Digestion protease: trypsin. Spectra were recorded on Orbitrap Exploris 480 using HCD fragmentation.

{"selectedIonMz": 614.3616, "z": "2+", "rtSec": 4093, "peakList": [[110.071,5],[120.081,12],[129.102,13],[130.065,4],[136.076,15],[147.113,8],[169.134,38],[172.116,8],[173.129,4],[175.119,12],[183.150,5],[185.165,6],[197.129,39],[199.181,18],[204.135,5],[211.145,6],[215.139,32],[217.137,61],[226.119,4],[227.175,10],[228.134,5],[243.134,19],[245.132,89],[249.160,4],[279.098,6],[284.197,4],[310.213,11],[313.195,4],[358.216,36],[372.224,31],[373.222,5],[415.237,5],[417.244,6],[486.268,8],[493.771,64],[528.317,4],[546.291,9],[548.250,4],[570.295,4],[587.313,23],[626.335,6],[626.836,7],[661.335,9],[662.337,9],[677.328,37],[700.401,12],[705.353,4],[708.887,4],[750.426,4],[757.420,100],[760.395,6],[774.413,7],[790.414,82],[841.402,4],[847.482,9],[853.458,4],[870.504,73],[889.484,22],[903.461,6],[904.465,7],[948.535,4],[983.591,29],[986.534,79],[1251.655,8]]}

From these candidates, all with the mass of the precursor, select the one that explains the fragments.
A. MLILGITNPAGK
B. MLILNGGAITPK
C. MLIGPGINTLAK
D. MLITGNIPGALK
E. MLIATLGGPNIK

Answer: A

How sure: 99%
Explained peaks:
- y1 +K, 147.113
- y2 +G, 204.135
- y4 +PA, 372.224
- y5 +N, 486.268
- y6 +T, 587.313
- y7 +I, 700.401
- y8 +G, 757.420
- y9 +L, 870.504
- y10 +I, 983.591
- b2 +ML, 245.132
- b3 +I, 358.216
- b5 +LG, 528.317
- y1-H2O, 129.102
- y6-NH3, 570.295
- a2, 217.137
- int. IT-H2O, 197.129
- int. LI-CO, 199.181
- int. IT, 215.139
- int. PAG, 226.119
- int. LI, 227.175
- int. ILG, 284.197